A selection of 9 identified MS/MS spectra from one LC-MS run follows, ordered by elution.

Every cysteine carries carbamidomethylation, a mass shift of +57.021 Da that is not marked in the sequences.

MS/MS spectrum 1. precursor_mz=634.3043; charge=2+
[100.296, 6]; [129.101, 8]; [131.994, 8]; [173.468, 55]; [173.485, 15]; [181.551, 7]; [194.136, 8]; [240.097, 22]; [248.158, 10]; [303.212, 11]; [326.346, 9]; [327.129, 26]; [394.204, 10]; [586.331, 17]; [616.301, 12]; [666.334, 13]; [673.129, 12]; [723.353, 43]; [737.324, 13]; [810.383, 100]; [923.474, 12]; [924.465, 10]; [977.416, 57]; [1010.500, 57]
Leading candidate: EQSLSGSTETTK (confident, 99%)
Matched peaks:
248.158: y2
666.334: y6
723.353: y7
810.383: y8
923.474: y9
1010.500: y10
129.101: y1-H2O
240.097: b2-H2O
327.129: b3-H2O

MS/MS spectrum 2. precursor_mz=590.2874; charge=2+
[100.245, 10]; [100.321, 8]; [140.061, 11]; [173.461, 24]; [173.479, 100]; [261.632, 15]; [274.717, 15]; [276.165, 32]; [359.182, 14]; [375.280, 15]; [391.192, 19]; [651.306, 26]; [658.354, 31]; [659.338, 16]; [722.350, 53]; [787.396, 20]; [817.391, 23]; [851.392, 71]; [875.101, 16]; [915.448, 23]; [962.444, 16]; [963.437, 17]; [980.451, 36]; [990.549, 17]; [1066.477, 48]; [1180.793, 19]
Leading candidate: ISQEAM[Oxidation]IDTR (confident, 99%)
Matched peaks:
276.165: y2
391.192: y3
651.306: y5
722.350: y6
851.392: y7
1066.477: y9
658.354: y6-CH4SO
787.396: y7-CH4SO
915.448: y8-CH4SO

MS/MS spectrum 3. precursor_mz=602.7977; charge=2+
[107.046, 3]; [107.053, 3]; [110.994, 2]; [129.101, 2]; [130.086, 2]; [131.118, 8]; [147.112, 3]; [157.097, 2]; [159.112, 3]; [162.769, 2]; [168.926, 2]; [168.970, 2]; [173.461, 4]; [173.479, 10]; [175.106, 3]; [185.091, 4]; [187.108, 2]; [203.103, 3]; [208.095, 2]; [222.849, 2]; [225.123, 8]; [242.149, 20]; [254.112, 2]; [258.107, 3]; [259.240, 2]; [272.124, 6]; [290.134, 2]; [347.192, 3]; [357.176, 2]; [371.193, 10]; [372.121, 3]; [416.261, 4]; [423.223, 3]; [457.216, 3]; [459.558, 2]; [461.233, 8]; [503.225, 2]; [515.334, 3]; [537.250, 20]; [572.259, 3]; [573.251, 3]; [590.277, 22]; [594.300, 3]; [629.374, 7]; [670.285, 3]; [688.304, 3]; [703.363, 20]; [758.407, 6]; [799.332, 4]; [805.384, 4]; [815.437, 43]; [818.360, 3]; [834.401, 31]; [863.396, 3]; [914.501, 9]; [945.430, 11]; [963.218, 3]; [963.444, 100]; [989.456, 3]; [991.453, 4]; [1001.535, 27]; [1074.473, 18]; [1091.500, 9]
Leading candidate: IQEMIENAEK (confident, 99%)
Matched peaks:
147.112: y1
347.192: y3
461.233: y4
590.277: y5
703.363: y6
834.401: y7
963.444: y8
1091.500: y9
242.149: b2
371.193: b3
129.101: y1-H2O
130.086: y1-NH3
573.251: y5-NH3
945.430: y8-H2O
1074.473: y9-NH3
537.250: y9-H2O²⁺
225.123: b2-NH3
258.107: internal QE
357.176: internal IEN

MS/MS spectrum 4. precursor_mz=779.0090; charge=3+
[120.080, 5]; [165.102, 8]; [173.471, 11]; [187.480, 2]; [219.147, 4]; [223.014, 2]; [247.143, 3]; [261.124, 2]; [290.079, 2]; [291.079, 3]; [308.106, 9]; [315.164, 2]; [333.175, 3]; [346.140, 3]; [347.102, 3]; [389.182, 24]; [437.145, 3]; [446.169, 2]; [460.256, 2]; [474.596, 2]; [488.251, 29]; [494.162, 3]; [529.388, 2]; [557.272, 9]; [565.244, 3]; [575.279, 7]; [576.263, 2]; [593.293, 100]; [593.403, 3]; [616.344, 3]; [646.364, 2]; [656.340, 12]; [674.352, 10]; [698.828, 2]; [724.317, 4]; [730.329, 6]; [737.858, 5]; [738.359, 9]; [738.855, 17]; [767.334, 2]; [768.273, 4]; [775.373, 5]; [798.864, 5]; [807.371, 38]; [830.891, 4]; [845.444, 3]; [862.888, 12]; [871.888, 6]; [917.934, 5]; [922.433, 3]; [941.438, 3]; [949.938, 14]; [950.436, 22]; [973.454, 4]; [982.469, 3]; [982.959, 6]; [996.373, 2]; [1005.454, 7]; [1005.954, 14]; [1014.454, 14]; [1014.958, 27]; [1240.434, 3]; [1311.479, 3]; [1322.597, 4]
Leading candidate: FCEGVEPGHSM[Oxidation]QDTQEQIAR (fairly confident, 90%)
Matched peaks:
616.344: y5
845.444: y7
1322.597: y11
730.329: y12²⁺
807.371: y14²⁺
871.888: y15²⁺
949.938: y17²⁺
1014.454: y18²⁺
308.106: b2
437.145: b3
494.162: b4
775.373: y14-CH4SO²⁺
798.864: y14-NH3²⁺
862.888: y15-H2O²⁺
917.934: y17-CH4SO²⁺
1005.454: y18-H2O²⁺
1005.954: y18-NH3²⁺
347.102: internal CEG
446.169: internal CEGV
120.080: F immonium
950.436: y17²⁺ iso1
1014.958: y18²⁺ iso1

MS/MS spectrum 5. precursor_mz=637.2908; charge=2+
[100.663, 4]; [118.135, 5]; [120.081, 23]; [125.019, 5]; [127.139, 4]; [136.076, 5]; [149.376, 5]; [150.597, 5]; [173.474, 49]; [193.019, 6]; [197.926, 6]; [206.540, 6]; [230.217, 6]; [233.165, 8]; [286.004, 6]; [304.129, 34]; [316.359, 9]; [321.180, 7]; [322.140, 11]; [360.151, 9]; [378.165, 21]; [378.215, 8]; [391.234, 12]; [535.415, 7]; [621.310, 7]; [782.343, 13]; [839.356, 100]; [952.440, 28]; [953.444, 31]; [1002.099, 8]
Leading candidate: SSFLGNSEMSSK (fairly confident, 90%)
Matched peaks:
321.180: y3
782.343: y7
839.356: y8
952.440: y9
322.140: b3
304.129: b3-H2O
120.081: F immonium
953.444: y9 iso1

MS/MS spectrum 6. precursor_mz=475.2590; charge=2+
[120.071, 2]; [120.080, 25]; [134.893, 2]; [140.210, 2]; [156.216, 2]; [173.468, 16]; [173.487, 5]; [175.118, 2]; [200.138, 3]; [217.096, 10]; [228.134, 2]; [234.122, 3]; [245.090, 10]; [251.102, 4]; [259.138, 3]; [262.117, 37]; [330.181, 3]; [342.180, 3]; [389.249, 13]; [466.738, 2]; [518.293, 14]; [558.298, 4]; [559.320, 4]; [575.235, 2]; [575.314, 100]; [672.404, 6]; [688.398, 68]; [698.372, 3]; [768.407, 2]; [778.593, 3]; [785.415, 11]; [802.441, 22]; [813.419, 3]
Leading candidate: FNIGEITR (confident, 99%)
Matched peaks:
175.118: y1
389.249: y3
518.293: y4
575.314: y5
688.398: y6
802.441: y7
262.117: b2
259.138: y2-NH3
785.415: y7-NH3
245.090: b2-NH3
234.122: a2
200.138: internal NI-CO
228.134: internal NI
120.080: F immonium

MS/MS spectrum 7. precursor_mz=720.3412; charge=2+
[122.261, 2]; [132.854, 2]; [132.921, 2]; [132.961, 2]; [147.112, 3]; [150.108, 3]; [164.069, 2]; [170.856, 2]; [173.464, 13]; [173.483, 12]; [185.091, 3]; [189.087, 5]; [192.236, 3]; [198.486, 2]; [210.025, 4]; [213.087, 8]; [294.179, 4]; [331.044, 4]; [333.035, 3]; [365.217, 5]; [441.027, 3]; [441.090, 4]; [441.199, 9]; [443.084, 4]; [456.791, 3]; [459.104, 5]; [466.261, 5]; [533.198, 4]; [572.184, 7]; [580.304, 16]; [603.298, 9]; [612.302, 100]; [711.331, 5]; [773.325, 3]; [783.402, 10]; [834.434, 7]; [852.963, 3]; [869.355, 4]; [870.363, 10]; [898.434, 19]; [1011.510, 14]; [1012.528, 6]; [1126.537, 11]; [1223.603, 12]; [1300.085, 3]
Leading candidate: DTPDLDM[Oxidation]GLTAFK (confident, 99%)
Matched peaks:
147.112: y1
294.179: y2
365.217: y3
466.261: y4
783.402: y7
898.434: y8
1011.510: y9
1126.537: y10
1223.603: y11
612.302: y11²⁺
834.434: y8-CH4SO
441.199: y8-NH3²⁺
580.304: y11-CH4SO²⁺
603.298: y11-H2O²⁺
189.087: a2
711.331: precursor-H2O²⁺
185.091: internal PD-CO
213.087: internal PD

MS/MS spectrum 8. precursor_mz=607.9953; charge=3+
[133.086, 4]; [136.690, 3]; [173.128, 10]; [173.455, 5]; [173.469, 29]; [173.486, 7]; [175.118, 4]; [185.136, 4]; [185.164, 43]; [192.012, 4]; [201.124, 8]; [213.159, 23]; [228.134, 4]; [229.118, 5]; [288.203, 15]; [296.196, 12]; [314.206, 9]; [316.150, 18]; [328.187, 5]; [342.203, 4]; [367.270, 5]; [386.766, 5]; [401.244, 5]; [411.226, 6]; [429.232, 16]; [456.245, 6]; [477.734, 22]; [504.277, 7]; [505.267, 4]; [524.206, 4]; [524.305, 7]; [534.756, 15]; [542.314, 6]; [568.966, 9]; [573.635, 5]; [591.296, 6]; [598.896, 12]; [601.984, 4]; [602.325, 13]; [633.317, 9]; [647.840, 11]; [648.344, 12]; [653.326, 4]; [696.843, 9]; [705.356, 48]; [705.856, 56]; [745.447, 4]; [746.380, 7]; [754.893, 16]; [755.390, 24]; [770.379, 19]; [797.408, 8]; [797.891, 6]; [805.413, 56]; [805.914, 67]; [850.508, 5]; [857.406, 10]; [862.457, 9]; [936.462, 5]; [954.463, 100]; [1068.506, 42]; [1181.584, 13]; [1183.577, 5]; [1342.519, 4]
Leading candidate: VLTVDLLNPSHESELR (confident, 99%)
Matched peaks:
175.118: y1
288.203: y2
504.277: y4
633.317: y5
770.379: y6
857.406: y7
954.463: y8
477.734: y8²⁺
1068.506: y9
534.756: y9²⁺
1181.584: y10
591.296: y10²⁺
647.840: y11²⁺
705.356: y12²⁺
754.893: y13²⁺
805.413: y14²⁺
213.159: b2
314.206: b3
936.462: y8-H2O
696.843: y12-NH3²⁺
746.380: y13-NH3²⁺
296.196: b3-H2O
850.508: b8-H2O
185.164: a2
601.984: precursor-H2O³⁺
602.325: precursor-NH3³⁺
173.128: internal TV-CO
201.124: internal TV
228.134: internal LN
229.118: internal DL
316.150: internal TVD
328.187: internal VDL
342.203: internal DLL
429.232: internal LTVD
456.245: internal DLLN
648.344: y11²⁺ iso1
705.856: y12²⁺ iso1
755.390: y13²⁺ iso1
805.914: y14²⁺ iso1

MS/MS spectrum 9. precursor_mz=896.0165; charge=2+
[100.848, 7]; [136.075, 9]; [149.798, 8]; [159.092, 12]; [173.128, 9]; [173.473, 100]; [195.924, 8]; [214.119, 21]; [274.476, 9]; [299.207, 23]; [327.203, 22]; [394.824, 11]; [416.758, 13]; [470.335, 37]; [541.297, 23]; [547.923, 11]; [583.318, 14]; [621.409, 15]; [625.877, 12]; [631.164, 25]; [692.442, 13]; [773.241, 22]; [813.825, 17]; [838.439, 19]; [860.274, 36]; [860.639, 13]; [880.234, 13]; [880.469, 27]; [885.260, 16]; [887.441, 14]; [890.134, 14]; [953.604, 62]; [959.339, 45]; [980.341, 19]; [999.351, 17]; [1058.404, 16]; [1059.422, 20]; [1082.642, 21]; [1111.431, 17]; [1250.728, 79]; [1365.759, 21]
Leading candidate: AAAIVDPAEPSSVIPILK (fairly confident, 90%)
Matched peaks:
470.335: y4
953.604: y9
1082.642: y10
1250.728: y12
625.877: y12²⁺
1365.759: y13
214.119: b3
327.203: b4
541.297: b6
838.439: b9
299.207: a4

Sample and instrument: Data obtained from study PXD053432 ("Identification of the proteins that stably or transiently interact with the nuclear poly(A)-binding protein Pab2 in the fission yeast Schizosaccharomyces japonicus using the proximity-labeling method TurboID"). Derived from Schizosaccharomyces japonicus. The study asks which proteins stably or transiently associate with the nuclear poly(A)-binding protein Pab2 in fission yeast Schizosaccharomyces japonicus, as part of work on Pab2's role in centromeric heterochromatin. Biotinylated proteins from a strain expressing Pab2-TurboID were compared with those from the untagged parental strain. Recorded for this sample: material: vegetative cells; genotype: Pab2-TurboID fusion; treatment: bait: Pab2-TurboID proximity labeling; extract: streptavidin enrichment of biotinylated proteins. Digestion: trypsin. The mass spectrometer used was Orbitrap Fusion, with HCD as the fragmentation method.